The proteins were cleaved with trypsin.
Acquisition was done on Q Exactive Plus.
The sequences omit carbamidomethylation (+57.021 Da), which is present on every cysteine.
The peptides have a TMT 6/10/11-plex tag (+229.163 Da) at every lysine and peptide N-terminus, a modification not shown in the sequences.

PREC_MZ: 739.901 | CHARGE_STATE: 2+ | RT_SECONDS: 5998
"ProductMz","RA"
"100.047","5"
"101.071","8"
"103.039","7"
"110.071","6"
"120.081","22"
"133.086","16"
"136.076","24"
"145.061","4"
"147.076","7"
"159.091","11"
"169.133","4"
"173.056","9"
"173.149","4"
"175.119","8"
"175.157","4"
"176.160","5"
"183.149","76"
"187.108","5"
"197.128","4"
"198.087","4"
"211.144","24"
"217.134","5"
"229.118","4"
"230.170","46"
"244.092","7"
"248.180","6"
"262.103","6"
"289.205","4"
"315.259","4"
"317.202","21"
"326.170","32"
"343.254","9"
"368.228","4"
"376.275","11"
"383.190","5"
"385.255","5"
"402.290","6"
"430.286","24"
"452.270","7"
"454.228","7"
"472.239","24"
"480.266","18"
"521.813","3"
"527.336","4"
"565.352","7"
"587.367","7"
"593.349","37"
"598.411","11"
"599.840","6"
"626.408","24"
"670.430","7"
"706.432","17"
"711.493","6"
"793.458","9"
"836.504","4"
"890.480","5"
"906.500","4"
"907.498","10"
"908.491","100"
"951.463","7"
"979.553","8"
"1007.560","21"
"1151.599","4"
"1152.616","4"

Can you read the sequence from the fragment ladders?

The precursor is at m/z 739.901, its charge is 2+, and its neutral mass is 1477.787 Da.

Here is the y series, read from the C-terminus and starting from water plus a proton (19.018):
y 147.076: +128.058 = a gap that fits Q, or A + G (order open)
y 262.103: +115.027 = D
y 472.239: +210.136 = a gap that fits L/I + P (order open)
What remains between the final y ion and the whole peptide (MH+)? 1006.56 = residues not identified by this step

b ladder from the N-terminus, baseline proton = 1.007:
b1 317.202: +316.195 = S with the terminal +229.16
b2 480.266: +163.064 = Y
b3 593.349: +113.083 = L/I
b4 706.432: +113.083 = L/I
b5 793.458: +87.026 = S
b6 908.491: +115.033 = D
b7 1007.560: +99.069 = V

Combined: SYLLSDV[210.136]D[128.058]. These steps give only the mass of each gap. L is written for L/I.

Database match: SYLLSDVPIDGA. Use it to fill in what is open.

210.136 Da is PI, whose residues add up to 210.137.
128.058 Da is GA, whose residues add up to 128.059.
Whole peptide: calculated 1477.787 Da, measured 1477.787.

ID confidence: 0.99
Fragment matches:
147.076: y(2)
262.103: y(3)
472.239: y(5)
317.202: b(1)
480.266: b(2)
593.349: b(3)
706.432: b(4)
793.458: b(5)
908.491: b(6)
1007.560: b(7)
244.092: y(3)-H2O
454.228: y(5)-H2O
890.480: b(6)-H2O
289.205: a(1)
452.270: a(2)
565.352: a(3)
326.170: internal PID
383.190: internal PIDG
136.076: immonium Y
230.170: intact tag